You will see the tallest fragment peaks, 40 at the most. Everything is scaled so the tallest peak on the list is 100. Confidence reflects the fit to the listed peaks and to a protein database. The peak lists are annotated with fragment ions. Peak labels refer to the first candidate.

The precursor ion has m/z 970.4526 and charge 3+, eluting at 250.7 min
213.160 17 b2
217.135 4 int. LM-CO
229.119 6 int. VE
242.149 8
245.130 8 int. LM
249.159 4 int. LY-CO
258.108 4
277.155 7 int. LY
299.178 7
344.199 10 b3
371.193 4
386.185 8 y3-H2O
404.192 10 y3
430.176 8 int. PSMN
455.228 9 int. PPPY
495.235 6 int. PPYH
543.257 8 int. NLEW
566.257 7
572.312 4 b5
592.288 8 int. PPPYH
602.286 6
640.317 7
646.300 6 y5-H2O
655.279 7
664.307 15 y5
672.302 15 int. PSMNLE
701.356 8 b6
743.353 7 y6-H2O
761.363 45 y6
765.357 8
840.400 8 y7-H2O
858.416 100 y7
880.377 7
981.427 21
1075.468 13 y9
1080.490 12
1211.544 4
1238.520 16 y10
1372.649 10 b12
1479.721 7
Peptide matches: {"VLMVEEPSMNLEWLYGC[Carbamidomethyl]PPPYHTF": 0.90}
Formula: C135H193N29O37S3
Monoisotopic mass: 2908.3274 Da
Error: +2.9 ppm
Share of listed intensity explained: 77%
Backbone bonds with an ion: 11 of 23
From protein: Cytochrome c oxidase subunit 1 (MT-CO1, P00395)
Residues: 482-505
Protein's organism: Homo sapiens
Observed mass: 2908.336 Da
Residues the ladder does not order: V1-L2, V4-E5, P7-E12, W13-L14, G16-C17, P20-Y21, H22-F24

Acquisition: The origin of the sample is Homo sapiens. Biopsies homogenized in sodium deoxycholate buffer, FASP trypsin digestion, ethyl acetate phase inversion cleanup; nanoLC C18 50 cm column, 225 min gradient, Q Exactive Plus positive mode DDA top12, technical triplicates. Sample conditions: material: colon mucosa biopsy (sigmoid); clinical group: healthy control; method: nanoLC C18, Q Exactive Plus, positive DDA, label-free. How were the ions fragmented? By HCD.